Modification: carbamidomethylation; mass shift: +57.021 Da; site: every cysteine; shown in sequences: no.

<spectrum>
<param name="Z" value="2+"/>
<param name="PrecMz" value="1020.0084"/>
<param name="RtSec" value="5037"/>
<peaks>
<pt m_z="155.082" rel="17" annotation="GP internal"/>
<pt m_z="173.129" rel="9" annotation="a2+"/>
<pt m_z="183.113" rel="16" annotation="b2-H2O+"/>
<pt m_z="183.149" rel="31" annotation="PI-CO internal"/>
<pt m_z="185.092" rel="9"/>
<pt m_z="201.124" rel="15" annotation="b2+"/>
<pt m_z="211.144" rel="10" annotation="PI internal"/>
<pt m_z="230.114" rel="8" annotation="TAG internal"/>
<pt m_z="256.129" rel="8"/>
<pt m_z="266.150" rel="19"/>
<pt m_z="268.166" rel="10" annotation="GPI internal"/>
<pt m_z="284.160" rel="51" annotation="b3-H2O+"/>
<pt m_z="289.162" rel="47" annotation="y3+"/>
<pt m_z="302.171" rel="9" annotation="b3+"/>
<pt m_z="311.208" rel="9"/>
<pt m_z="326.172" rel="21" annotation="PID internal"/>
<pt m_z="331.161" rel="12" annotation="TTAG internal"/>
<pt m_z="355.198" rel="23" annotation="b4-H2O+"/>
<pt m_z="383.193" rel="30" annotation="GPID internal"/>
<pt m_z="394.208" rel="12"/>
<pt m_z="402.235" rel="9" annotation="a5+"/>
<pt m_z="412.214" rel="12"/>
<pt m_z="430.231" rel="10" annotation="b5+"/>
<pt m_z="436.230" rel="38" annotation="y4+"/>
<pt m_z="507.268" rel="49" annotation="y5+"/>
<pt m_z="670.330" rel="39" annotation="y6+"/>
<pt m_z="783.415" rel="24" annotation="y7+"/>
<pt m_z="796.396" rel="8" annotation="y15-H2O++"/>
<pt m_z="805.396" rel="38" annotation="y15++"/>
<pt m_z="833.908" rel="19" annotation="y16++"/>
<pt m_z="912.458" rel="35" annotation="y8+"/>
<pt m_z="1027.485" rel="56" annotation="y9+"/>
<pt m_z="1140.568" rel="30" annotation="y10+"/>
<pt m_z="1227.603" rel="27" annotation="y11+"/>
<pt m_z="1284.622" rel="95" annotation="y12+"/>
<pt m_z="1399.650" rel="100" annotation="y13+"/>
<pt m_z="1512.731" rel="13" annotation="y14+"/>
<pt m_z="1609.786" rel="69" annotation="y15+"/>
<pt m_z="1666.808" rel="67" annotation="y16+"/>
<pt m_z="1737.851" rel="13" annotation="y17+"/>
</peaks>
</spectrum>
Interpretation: VTTAGPIDGSIDELYAFGGR, 0.99
Modifications: none
Formula: C90H139N23O31
Theoretical neutral mass: 2038.0007 Da
Precursor mass error: +0.7 ppm
Bonds covered: 16 of 19
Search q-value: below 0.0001
Order taken from the database: V1-T2, G18-R20

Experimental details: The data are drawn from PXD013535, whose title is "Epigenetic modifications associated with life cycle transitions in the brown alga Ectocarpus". The sample was obtained from Ectocarpus siliculosus. Experimental condition: strain: Ec32; material: histones from isolated nuclei; extract: acid-extracted histones, SDS-PAGE gel band, protease digest. The peptides come from proteins digested with trypsin. Run on Q Exactive HF-X, fragmented with HCD.